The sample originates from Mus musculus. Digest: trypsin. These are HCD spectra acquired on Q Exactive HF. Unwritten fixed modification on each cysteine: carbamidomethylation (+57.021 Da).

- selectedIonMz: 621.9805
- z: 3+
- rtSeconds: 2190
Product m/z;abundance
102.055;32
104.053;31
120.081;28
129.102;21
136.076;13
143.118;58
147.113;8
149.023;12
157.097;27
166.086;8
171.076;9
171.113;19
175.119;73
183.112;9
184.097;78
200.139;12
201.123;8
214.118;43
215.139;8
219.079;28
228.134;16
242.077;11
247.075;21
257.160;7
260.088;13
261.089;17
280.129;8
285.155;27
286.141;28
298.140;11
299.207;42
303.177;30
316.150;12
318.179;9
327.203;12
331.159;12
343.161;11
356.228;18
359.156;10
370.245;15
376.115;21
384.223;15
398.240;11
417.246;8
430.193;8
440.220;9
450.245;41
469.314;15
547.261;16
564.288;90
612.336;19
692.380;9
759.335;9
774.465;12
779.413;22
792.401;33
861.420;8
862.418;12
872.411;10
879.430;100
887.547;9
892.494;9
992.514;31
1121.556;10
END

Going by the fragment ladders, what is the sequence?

The precursor at m/z 621.9805, charge 3+, has a neutral mass of 1862.920 Da.

y series | from C-terminus | start H2O + H+ (19.018):
y1 175.119: +156.101 = R
y2 303.177: +128.058 = Q
y3 450.245: +147.068 = F
y4 564.288: +114.043 = N
y 792.401: +228.113 = a mass that would fit D + L/I, or E + V, or M + P
y 879.430: +87.029 = S
y 992.514: +113.084 = L/I
y 1121.556: +129.042 = E
The gap from the last y ion to the whole peptide (MH+) is 742.37, which corresponds to a gap that this step does not resolve

b ladder from the N-terminus, baseline proton = 1.007:
b 157.097: +156.090 = a mass that would fit R, or G + V
b 214.118: +57.021 = G
b 327.203: +113.085 = L/I
b 384.223: +57.020 = G
b 612.336: +228.113 = a mass that would fit D + L/I, or E + V, or M + P
b 872.411: +260.075 = a mass that would fit E + M

Given the precursor mass, the b ion at 612.336 and the y ion at 1121.556 break bonds that are 131.04 apart: M

Putting the steps together: [156.090 Da]GLG[228.113 Da]MELS[228.113 Da]NFQR. This is not a full sequence. Leu and Ile weigh the same, so both are written L.

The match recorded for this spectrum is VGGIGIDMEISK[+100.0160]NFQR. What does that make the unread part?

- VG: calculated 156.090, observed 156.090
- ID: calculated 228.111, observed 228.113
- K[+100.0160]: calculated 228.111, observed 228.113
Peptide mass: 1862.920 Da (calculated).

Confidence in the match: 90%
What each peak is:
* 102.055 = imm(E)
* 104.053 = imm(M)
* 120.081 = imm(F)
* 129.102 = a2
* 143.118 = int. GI-CO
* 157.097 = b2
* 171.113 = int. GI
* 175.119 = y1
* 183.112 = int. IS-H2O
* 201.123 = int. IS
* 214.118 = b3
* 219.079 = int. DM-CO
* 228.134 = int. GGI
* 247.075 = int. DM
* 261.089 = int. ME
* 285.155 = int. GGIG
* 286.141 = int. GID
* 298.140 = int. SK[+100.0160]-H2O
* 299.207 = a4
* 303.177 = y2
* 316.150 = int. SK[+100.0160]
* 327.203 = b4
* 343.161 = int. K[+100.0160]N
* 356.228 = a5
* 376.115 = int. DME
* 384.223 = b5
* 430.193 = int. SK[+100.0160]N
* 440.220 = y6 2+
* 450.245 = y3
* 547.261 = y4-NH3
* 564.288 = y4
* 612.336 = b7
* 792.401 = y5
* 861.420 = y6-H2O
* 872.411 = b9
* 879.430 = y6
* 992.514 = y7
* 1121.556 = y8